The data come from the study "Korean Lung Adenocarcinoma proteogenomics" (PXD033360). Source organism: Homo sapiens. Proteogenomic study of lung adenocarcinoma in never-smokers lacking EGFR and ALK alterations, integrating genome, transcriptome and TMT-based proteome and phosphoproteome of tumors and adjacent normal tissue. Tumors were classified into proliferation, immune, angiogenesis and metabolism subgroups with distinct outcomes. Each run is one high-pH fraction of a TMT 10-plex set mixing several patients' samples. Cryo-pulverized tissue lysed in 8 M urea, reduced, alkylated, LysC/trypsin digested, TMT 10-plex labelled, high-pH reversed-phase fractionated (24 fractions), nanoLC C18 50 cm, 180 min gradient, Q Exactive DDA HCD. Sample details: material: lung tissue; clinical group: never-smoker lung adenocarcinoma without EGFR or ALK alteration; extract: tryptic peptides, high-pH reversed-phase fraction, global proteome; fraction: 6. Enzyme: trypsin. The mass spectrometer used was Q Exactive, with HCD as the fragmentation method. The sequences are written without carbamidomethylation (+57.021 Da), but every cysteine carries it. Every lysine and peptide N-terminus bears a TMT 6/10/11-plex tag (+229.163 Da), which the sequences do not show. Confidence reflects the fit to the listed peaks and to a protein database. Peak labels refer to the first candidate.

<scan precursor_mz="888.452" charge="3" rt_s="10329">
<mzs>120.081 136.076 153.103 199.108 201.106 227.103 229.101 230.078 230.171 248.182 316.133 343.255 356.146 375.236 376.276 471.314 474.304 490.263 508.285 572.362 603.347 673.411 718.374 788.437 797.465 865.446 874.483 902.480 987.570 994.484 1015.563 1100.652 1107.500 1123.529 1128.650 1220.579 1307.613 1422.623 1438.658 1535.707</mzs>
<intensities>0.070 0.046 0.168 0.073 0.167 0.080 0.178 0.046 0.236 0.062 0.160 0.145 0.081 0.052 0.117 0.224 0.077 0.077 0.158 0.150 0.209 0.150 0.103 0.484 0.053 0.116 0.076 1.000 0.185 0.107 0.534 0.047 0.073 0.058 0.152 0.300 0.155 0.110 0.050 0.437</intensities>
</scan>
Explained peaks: 375.24 y3; 474.30 y4; 603.35 y5; 718.37 y6; 865.45 y7; 994.48 y8; 1123.53 y9; 1220.58 y10; 1307.61 y11; 1438.66 y12; 1535.71 y13; 343.26 b1; 471.31 b2; 572.36 b3; 673.41 b4; 788.44 b5; 902.48 b6; 1015.56 b7; 1128.65 b8; 874.48 a6; 987.57 a7; 1100.65 a8; 199.11 PE-CO internal; 201.11 PM-CO internal; 227.10 PE internal; 229.10 PM internal; 230.08 DN internal; 316.13 PMS internal; 356.15 PEE internal; 120.08 immonium F; 230.17 tag ion
Candidate sequences:
1) LQTTDNLLPMSPEEFDEVSRI (0.99)
PTMs: only the fixed ones | Intensity explained: 87% | Protein match: Signal transducer and activator of transcription 1-alpha/beta (STAT1, P42224) | Residues: 717-737 | Species: Homo sapiens | Observed mass: 2662.334 Da